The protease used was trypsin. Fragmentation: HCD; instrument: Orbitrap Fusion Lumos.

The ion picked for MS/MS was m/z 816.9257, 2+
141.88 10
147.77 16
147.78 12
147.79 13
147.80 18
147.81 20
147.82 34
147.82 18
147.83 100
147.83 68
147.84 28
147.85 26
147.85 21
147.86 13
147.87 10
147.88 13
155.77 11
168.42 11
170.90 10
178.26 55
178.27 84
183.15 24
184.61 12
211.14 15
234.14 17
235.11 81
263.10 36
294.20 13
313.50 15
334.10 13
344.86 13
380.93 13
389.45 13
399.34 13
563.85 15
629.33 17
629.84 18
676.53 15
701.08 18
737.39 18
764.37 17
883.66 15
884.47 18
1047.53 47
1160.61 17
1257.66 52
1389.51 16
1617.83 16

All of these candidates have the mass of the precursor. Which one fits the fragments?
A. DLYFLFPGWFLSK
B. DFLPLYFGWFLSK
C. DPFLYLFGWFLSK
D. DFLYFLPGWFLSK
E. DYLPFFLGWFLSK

B.

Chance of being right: 99%
Ions assigned:
mz,ion
235.11,a2
1257.66,y10
1047.53,y8
263.10,b2
629.84,y10 2+ isotope
884.47,y7
737.39,y6
234.14,y2
629.33,y10 2+
764.37,internal-PLYFGW
1160.61,y9